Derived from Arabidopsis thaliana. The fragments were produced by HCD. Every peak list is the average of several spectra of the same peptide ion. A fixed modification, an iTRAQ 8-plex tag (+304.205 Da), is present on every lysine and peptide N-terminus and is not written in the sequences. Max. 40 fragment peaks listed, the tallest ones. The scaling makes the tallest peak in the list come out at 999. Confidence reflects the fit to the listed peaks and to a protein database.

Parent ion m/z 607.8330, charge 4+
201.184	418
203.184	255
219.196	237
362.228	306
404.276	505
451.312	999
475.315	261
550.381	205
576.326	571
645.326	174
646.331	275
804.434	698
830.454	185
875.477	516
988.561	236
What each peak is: y1+ +K = 451.312 | y2+ +V = 550.381 | b1+ +G = 362.228 | b3+ +VD = 576.326 | b5+ +LD = 804.434 | b6+ +A = 875.477 | b7+ +L = 988.561
Peptide call: GVDLDALLDMSTDDLVK
Estimated confidence: 90%
Modified residues: only the fixed ones
Backbone bonds with an ion: 7 of 16